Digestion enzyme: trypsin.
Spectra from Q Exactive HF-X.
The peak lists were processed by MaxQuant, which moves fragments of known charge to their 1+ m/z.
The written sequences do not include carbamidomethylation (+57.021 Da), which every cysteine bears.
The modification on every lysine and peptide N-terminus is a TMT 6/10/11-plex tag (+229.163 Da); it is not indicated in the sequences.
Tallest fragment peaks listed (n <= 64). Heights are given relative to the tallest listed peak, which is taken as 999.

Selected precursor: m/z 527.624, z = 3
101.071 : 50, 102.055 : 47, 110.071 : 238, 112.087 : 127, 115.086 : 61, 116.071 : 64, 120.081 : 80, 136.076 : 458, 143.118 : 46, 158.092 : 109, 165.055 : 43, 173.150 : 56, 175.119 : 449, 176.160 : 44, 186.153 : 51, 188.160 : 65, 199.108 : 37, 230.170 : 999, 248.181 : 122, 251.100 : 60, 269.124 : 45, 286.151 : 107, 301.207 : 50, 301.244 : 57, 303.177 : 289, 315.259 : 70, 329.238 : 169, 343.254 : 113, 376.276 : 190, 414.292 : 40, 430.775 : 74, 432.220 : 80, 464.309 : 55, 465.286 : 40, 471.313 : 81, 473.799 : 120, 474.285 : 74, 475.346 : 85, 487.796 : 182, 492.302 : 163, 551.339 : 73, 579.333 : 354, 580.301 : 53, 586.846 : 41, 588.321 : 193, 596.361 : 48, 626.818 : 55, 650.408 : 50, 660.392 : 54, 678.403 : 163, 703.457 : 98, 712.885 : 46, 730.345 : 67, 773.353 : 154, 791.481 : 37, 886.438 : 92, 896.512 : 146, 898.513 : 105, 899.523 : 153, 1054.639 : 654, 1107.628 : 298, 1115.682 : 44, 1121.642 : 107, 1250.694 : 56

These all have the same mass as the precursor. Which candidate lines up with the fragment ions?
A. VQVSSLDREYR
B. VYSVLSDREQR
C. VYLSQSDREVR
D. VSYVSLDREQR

Pick B, VYSVLSDREQR. Matched b and y ions: 3 for A, 10 for B, 4 for C and 8 for D.

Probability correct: 0.99
Identified fragments:
230.170: cleaved tag
136.076: imm(Y)
175.119: y1
579.333: b3
303.177: y2
588.321: y4
329.238: b1
678.403: b4
492.302: b2
773.353: y6-NH3
112.087: imm(R-NH3)
158.092: y1-NH3
286.151: y2-NH3
886.438: y7-NH3
432.220: y3
551.339: a3
301.244: a1
626.818: y10^2
464.309: a2
660.392: b4-H2O
101.071: imm(Q)
650.408: a4
102.055: imm(E)
791.481: b5